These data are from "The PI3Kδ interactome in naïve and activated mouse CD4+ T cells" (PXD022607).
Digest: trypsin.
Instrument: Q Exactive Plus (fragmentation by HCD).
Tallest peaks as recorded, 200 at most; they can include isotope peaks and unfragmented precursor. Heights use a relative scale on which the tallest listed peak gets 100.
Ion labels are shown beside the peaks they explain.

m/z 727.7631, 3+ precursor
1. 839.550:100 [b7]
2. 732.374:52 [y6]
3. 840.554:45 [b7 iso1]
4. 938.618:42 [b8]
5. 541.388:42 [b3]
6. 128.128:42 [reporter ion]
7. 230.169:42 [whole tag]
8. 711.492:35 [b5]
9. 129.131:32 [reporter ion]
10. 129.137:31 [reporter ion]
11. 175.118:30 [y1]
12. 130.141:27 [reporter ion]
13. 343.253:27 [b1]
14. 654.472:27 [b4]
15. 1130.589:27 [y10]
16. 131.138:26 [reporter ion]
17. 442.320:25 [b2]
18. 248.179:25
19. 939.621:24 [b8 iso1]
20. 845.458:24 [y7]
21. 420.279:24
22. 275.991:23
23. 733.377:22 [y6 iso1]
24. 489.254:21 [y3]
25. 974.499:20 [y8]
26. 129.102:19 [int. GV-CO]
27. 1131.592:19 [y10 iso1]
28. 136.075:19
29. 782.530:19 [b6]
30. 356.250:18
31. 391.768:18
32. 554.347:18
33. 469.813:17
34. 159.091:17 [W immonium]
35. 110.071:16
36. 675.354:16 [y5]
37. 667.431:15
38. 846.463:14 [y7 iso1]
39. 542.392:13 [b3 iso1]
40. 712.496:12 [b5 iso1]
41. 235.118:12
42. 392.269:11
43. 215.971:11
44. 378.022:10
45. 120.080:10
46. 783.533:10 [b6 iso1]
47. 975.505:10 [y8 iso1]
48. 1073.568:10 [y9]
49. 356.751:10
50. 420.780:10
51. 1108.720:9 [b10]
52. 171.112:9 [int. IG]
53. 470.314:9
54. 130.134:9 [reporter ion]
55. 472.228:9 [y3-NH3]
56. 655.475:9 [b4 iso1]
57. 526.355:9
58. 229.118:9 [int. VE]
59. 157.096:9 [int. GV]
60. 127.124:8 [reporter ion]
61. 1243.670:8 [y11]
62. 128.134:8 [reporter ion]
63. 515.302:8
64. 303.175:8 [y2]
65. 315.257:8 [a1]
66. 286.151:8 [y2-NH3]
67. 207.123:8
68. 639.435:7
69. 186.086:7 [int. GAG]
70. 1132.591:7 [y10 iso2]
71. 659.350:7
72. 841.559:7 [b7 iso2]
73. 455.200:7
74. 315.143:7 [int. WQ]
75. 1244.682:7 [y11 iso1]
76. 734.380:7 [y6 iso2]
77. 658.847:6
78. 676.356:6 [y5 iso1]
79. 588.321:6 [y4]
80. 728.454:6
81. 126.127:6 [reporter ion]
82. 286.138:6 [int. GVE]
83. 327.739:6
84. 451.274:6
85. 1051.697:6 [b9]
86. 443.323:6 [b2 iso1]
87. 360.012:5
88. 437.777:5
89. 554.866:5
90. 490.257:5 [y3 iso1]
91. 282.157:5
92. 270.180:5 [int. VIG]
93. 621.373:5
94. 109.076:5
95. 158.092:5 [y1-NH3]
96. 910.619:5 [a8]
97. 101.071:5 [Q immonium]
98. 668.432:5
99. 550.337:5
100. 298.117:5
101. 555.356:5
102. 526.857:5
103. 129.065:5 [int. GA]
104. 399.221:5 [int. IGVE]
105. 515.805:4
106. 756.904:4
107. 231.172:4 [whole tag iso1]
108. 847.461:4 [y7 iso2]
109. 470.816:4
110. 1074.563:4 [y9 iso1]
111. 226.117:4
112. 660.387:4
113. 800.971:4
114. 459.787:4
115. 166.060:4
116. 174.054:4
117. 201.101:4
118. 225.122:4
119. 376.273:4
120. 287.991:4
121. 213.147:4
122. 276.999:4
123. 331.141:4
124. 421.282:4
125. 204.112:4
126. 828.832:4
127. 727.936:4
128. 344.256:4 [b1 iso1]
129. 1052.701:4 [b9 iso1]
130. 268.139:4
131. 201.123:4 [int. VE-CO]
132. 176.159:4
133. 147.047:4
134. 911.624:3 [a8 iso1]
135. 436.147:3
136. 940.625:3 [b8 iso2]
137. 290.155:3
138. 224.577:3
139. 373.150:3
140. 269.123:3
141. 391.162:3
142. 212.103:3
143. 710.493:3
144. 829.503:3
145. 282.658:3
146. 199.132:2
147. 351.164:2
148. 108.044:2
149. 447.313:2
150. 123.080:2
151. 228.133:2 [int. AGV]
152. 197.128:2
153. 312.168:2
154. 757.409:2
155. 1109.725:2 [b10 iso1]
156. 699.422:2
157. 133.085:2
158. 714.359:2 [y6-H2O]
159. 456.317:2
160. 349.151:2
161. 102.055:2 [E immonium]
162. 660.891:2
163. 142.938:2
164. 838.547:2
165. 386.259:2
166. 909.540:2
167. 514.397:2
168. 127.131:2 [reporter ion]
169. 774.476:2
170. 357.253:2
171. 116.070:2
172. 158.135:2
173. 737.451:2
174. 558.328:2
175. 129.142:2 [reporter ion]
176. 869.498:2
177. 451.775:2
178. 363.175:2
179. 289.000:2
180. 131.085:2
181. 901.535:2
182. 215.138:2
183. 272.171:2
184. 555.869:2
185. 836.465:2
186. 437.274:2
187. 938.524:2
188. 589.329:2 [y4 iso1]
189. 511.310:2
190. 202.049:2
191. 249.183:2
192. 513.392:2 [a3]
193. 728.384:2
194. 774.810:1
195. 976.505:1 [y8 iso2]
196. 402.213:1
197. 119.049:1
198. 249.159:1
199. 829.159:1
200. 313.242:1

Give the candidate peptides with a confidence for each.
(tmt)-LVVIGAGVIGVELGSVWQR (good)

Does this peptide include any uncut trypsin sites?
No.

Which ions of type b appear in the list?
b1, b2, b3, b4, b5, b6, b7, b8, b9 and b10.